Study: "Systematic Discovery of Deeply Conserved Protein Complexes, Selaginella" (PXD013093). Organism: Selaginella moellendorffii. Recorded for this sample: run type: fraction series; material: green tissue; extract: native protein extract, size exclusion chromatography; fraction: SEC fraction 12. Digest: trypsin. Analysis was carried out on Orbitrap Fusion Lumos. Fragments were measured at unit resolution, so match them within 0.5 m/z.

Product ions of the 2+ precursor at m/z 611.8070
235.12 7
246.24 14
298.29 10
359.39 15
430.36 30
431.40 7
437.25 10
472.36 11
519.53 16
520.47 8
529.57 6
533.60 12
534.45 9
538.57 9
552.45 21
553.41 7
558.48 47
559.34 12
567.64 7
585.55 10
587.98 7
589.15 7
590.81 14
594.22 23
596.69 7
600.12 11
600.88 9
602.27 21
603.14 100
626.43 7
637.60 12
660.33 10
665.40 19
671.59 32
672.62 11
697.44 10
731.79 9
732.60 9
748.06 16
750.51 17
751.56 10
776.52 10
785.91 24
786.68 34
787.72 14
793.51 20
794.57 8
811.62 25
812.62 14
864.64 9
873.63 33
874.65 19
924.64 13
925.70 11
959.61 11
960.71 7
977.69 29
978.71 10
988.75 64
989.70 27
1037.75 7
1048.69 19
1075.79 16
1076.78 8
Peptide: FSDSDLQALAR, almost certain, 99%
Modifications: none | Chemical formula: C52H83N15O19 | Error: +0.4 ppm | Cleavages seen: 10 of 10 | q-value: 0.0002 | Neutral mass: 1221.599 Da
Matched peaks: 246.24 = y2, 359.39 = y3, 430.36 = y4, 558.48 = y5, 671.59 = y6, 786.68 = y7, 873.63 = y8, 988.75 = y9, 1075.79 = y10, 538.57 = y10²⁺, 235.12 = b2, 437.25 = b4, 552.45 = b5, 665.40 = b6, 793.51 = b7, 864.64 = b8, 977.69 = b9, 1048.69 = b10, 529.57 = y10-H2O²⁺, 776.52 = b7-NH3, 959.61 = b9-H2O, 603.14 = prec-H2O²⁺, 431.40 = y4 M+1, 553.41 = b5 M+1, 559.34 = y5 M+1, 672.62 = y6 M+1, 787.72 = y7 M+1, 794.57 = b7 M+1, 874.65 = y8 M+1, 978.71 = b9 M+1, 989.70 = y9 M+1, 1076.78 = y10 M+1